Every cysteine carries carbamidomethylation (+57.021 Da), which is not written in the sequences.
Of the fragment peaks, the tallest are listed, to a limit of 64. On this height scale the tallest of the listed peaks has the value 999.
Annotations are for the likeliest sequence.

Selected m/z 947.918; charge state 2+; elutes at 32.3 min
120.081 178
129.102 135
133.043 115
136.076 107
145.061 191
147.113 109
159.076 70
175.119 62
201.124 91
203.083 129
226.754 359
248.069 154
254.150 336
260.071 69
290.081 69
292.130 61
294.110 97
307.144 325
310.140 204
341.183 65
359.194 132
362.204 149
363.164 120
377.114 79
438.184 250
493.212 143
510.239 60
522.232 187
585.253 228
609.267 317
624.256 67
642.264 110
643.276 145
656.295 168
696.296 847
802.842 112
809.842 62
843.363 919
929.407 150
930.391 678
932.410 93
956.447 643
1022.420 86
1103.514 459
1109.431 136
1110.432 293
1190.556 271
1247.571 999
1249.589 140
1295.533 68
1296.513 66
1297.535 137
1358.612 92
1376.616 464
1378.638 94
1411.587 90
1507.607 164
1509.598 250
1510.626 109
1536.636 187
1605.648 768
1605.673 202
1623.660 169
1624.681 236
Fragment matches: imm F (120.081), y1-H2O (129.102), imm C(cam) (133.043), internal GS (145.061), y1 (147.113), b2 (159.076), internal LS (201.124), internal SC (248.069), b3-H2O (254.150), internal CE (290.081), internal GSF (292.130), b4-H2O (341.183), b4 (359.194), y3 (362.204), internal SCE (377.114), y4 (522.232), y5 (609.267), y6 (696.296), y7 (843.363), y8 (956.447), y9 (1103.514), y10 (1190.556), y11 (1247.571), y12-H2O (1358.612), y12 (1376.616), y13 (1536.636), y14-H2O (1605.673), y14 (1623.660)
Likeliest peptide: GTLSCEGSFLFSSCSQK (0.99)
Mods: only the fixed ones; Calculated mass: 1893.8237 Da; Cleavages seen: 14 of 16; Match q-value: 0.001; Protein: Snake venom metalloproteinase (A0A1L8D5X9); Neutral mass: 1893.821 Da; Specificity: one end was not made by the enzyme

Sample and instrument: Recorded for this sample: material: venom (pooled per species); extract: in-solution tryptic digest (FASP); setting: wild-caught, Amazon rainforest. Digest: trypsin. The measurements were made on Orbitrap Exploris 480.